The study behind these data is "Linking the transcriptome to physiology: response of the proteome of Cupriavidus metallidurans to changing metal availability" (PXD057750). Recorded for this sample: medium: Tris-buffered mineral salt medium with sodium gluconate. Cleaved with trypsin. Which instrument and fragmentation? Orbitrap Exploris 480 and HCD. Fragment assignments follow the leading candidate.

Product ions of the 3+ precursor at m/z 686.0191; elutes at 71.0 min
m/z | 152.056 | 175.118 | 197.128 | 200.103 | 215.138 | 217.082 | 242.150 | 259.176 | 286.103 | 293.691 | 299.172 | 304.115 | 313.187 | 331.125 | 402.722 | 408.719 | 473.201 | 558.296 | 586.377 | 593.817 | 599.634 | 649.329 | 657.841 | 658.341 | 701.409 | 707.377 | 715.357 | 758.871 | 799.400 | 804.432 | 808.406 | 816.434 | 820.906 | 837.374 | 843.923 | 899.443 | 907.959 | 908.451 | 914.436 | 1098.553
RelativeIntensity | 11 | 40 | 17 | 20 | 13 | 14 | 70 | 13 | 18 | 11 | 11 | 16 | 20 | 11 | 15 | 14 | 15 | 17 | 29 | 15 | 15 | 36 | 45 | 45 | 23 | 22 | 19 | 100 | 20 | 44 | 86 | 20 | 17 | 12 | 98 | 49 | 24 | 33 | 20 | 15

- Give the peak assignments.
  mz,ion
758.871,y14²⁺
843.923,y16²⁺
808.406,y15²⁺
242.150,b3
899.443,y17-NH3²⁺
658.341,y12²⁺ iso1
657.841,y12²⁺
175.118,y1
649.329,y12-NH3²⁺
586.377,y5
907.959,y17²⁺
701.409,y6
816.434,y7
313.187,int ALQ
200.103,int QA
799.400,y7-NH3
914.436,y8-NH3
715.357,y13²⁺
558.296,y10²⁺
1098.553,y10-NH3
593.817,y11²⁺
408.719,y7²⁺
299.172,int QAV
293.691,y5²⁺
331.125,int SDQ

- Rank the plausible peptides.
  GALQAVSDQAAIDDDAALRR
Probability: 99%

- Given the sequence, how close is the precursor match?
  By calculation the m/z is 686.0188, which means an error of +0.5 ppm.